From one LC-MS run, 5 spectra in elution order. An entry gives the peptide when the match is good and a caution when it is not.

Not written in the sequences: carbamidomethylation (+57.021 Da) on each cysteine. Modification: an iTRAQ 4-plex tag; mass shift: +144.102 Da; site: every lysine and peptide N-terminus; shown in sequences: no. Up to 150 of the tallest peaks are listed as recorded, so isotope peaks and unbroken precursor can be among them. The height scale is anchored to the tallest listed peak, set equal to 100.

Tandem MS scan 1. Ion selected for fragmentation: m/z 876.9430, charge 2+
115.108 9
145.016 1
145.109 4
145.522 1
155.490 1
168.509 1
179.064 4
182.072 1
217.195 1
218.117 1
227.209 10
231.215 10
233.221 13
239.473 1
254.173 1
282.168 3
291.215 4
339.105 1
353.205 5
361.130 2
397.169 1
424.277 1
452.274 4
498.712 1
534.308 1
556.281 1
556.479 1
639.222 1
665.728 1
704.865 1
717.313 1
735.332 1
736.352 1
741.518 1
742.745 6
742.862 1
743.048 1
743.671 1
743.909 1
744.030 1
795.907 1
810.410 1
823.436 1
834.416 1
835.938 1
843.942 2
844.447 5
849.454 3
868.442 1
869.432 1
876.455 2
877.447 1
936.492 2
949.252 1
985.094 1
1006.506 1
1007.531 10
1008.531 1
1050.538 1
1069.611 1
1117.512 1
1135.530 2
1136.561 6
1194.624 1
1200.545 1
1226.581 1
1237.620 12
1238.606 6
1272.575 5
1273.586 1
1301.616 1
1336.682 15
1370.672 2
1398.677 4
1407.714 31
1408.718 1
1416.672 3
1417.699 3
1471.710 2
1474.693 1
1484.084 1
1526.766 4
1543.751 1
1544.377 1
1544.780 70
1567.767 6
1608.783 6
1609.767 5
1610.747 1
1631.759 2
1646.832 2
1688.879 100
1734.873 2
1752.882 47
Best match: HAVTEASPM[+15.9949]LGGEK with a sodium ion in place of a proton (+21.982 Da) (unlocalised) (confidence 0.40)
Peak labels: 115.108 -> tag reporter; 145.109 -> intact tag; 254.173 -> a1; 282.168 -> b1; 291.215 -> y1; 353.205 -> b2; 424.277 -> a3; 452.274 -> b3; 556.281 -> y4; 849.454 -> y7-CH4SO; 936.492 -> y8-CH4SO; 1007.531 -> y9-CH4SO; 1008.531 -> y9-CH4SO iso1; 1136.561 -> y10-CH4SO; 1237.620 -> y11-CH4SO; 1301.616 -> y11; 1336.682 -> y12-CH4SO; 1398.677 -> b13-CH4SO; 1407.714 -> y13-CH4SO; 1408.718 -> y13-CH4SO iso1; 1471.710 -> y13; 1752.882 -> precursor

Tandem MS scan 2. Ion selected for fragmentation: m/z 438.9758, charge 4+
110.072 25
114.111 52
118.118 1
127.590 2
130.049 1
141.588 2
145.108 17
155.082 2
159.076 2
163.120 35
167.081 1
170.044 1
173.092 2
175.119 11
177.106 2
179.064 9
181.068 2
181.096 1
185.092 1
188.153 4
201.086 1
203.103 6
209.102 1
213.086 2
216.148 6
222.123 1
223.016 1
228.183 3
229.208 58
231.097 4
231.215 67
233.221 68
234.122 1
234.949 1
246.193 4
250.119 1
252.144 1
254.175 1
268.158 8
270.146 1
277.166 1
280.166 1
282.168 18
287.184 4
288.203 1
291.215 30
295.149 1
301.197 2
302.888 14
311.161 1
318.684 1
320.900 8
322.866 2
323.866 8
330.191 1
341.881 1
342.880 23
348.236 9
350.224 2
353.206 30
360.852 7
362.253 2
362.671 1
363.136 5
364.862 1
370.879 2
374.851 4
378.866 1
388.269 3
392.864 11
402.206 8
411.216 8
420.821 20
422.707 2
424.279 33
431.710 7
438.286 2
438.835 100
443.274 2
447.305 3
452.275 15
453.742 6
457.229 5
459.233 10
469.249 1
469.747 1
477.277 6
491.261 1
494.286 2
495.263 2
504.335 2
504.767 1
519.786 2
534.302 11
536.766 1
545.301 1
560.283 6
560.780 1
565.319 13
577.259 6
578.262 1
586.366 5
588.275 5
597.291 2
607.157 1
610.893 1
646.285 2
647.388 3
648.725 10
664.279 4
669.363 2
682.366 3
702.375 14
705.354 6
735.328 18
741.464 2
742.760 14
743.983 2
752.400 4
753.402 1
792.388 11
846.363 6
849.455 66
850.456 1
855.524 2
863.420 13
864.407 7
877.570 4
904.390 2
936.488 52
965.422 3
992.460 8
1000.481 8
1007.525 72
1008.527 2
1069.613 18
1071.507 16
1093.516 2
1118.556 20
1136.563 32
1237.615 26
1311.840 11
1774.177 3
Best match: not identified

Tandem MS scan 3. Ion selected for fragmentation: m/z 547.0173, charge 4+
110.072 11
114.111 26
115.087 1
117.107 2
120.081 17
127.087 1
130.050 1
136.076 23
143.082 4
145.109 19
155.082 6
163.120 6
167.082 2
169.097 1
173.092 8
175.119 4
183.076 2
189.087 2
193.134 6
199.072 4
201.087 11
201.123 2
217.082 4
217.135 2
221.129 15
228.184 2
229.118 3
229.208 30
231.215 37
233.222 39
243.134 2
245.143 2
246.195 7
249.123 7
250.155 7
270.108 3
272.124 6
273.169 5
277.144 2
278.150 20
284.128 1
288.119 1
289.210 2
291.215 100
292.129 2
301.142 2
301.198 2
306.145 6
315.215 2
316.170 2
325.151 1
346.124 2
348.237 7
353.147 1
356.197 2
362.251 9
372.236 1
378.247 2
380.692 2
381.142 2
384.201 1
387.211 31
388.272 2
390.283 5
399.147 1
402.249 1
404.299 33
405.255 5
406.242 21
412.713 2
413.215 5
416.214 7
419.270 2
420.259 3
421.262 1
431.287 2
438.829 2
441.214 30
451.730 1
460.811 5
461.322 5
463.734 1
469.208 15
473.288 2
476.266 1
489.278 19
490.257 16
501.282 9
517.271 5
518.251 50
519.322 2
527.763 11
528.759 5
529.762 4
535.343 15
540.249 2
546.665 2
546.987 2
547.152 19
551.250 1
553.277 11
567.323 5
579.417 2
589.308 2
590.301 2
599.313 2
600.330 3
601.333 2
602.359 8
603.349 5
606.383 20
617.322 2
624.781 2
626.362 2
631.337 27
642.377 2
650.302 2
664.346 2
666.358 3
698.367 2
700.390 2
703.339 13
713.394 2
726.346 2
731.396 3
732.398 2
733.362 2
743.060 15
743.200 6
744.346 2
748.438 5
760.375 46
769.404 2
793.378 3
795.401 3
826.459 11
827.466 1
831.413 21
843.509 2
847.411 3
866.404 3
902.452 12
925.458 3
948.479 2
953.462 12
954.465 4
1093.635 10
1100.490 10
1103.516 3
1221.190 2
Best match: QNMIEAAAEASEELM[+15.9949]DK with an M+1 precursor (confidence 0.99)
Peak labels: 114.111 -> tag reporter; 117.107 -> tag reporter; 145.109 -> intact tag; 245.143 -> y3-CH4SO 2+; 270.108 -> internal EAS-H2O; 272.124 -> internal EAA; 273.169 -> b1; 277.144 -> y3 2+; 288.119 -> internal EAS; 291.215 -> y1; 346.124 -> internal SEE; 387.211 -> b2; 406.242 -> y2; 489.278 -> y3-CH4SO; 490.257 -> a3; 518.251 -> b3; 553.277 -> y3; 602.359 -> y4-CH4SO; 631.337 -> b4; 666.358 -> y4; 760.375 -> b5; 795.401 -> y5; 831.413 -> b6; 902.452 -> b7

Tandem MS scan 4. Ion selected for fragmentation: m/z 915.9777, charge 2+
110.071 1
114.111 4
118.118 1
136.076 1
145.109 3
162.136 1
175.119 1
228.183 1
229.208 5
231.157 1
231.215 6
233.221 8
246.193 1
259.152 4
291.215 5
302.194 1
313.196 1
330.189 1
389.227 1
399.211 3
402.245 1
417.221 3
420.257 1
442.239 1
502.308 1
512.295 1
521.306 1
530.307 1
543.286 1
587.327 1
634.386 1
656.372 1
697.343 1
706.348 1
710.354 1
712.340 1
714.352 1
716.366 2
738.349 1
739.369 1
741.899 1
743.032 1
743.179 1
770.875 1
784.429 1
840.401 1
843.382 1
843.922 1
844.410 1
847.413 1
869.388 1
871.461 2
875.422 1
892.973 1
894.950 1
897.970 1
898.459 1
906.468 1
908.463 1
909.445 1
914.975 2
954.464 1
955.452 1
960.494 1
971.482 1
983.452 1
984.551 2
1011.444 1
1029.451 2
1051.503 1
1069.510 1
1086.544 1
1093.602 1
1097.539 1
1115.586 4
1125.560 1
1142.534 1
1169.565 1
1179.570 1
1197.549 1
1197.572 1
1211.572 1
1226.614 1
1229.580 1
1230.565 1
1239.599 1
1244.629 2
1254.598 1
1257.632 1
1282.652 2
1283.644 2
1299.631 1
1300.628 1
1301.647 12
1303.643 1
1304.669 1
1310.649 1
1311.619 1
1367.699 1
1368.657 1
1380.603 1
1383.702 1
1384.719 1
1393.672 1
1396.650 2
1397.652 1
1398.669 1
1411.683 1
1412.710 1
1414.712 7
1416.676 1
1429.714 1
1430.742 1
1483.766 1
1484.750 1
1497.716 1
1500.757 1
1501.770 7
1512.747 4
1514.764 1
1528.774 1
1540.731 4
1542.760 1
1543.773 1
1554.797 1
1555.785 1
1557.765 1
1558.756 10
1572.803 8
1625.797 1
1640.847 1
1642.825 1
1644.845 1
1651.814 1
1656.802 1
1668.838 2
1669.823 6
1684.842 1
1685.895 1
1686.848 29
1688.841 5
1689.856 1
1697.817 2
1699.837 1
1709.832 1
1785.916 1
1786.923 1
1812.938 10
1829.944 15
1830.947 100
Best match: unidentified

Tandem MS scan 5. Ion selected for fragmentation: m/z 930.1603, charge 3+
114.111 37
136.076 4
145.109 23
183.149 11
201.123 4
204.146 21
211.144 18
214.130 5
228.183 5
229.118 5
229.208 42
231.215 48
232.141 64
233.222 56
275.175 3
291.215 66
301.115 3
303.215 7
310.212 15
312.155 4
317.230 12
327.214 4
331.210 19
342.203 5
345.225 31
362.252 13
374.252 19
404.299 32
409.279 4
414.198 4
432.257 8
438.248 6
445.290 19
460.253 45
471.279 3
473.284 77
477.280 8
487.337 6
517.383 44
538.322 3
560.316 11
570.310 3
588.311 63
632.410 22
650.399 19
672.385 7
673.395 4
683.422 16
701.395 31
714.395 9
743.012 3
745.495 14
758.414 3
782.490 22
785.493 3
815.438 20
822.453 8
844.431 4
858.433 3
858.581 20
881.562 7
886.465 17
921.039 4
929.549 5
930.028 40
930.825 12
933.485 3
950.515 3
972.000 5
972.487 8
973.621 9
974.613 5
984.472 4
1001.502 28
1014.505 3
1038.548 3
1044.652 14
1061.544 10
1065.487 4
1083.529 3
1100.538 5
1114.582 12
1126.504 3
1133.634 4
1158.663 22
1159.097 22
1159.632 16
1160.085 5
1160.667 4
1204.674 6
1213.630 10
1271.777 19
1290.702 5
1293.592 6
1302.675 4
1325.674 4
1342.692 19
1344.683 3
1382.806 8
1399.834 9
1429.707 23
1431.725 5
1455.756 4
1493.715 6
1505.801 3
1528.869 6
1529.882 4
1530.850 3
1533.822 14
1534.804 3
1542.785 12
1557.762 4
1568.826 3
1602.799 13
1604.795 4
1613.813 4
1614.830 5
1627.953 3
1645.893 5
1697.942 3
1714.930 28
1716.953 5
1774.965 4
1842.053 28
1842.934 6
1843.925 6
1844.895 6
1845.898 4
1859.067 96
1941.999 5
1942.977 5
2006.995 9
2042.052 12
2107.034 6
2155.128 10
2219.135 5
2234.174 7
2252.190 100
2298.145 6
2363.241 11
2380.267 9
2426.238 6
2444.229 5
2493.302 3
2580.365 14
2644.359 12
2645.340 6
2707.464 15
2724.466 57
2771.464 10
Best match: SIQPLVVETAISEIQQGDYLM[+15.9949]K and a sodium ion in place of a proton (+21.982 Da), position not fixed by the fragments (confidence 0.90)
Peak labels: 114.111 -> tag reporter; 136.076 -> Y immonium; 145.109 -> intact tag; 204.146 -> a1; 232.141 -> b1; 291.215 -> y1; 301.115 -> internal QGD; 310.212 -> internal PLV; 317.230 -> a2; 327.214 -> b2-H2O; 345.225 -> b2; 374.252 -> y2-CH4SO; 409.279 -> internal PLVV; 438.248 -> y2; 445.290 -> a3; 473.284 -> b3; 487.337 -> y3-CH4SO; 650.399 -> y4-CH4SO; 683.422 -> b5; 714.395 -> y4; 782.490 -> b6; 822.453 -> y6-CH4SO; 881.562 -> b7; 1014.505 -> y7; 1133.634 -> b9; 1204.674 -> b10; 1213.630 -> y20-H2O 2+; 1533.822 -> b13; 1774.965 -> b15; 1843.925 -> y15-CH4SO; 1942.977 -> y16-CH4SO; 2006.995 -> y16; 2042.052 -> y17-CH4SO; 2155.128 -> y18-CH4SO; 2219.135 -> y18; 2252.190 -> y19-CH4SO; 2426.238 -> y20-H2O; 2444.229 -> y20

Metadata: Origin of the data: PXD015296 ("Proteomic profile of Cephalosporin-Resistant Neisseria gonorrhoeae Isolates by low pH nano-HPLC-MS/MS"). Sampled organism(s): Neisseria gonorrhoeae. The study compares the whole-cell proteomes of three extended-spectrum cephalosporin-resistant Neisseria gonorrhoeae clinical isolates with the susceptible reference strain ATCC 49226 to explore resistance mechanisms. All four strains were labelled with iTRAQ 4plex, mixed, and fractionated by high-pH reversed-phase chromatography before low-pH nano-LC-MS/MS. Sample conditions: material: cells; medium: GC agar; time: 20 h growth; extract: whole-cell lysate, tryptic peptides; itraq channels: reference strain ATCC 49226 (114) and three cephalosporin-resistant clinical isolates (115, 116, 117). The proteins had been digested by trypsin. Measured on Q Exactive.